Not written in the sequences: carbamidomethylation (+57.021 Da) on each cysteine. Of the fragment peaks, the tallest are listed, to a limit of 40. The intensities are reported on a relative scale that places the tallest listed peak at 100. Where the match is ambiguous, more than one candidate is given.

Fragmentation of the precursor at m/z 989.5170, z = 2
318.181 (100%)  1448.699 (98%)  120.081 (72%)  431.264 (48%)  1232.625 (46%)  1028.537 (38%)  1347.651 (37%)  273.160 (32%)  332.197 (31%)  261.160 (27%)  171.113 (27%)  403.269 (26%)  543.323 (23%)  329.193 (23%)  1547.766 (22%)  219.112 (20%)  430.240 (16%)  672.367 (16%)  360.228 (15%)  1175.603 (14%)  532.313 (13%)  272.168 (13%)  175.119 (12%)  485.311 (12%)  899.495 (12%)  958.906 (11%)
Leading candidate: VAFLVTDGFEQVELTGPR [firm, 99%]
Bonds covered: 15 of 17; Measured neutral mass: 1977.019 Da
What each peak is: b3 = 318.181, y13 = 1448.699, immonium F = 120.081, b4 = 431.264, y11 = 1232.625, y9 = 1028.537, y12 = 1347.651, internal AFL = 332.197, internal FL = 261.160, b2 = 171.113, a4 = 403.269, y5 = 543.323, y3 = 329.193, y14 = 1547.766, internal AF = 219.112, y4 = 430.240, y6 = 672.367, internal FLV = 360.228, y10 = 1175.603, y2 = 272.168, y1 = 175.119, y8 = 899.495

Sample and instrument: The sample: material: biological traces on historical clothing; extract: SDS-PAGE single band, trypsin digest. The digest was prepared with trypsin. The instrument used was Orbitrap Astral.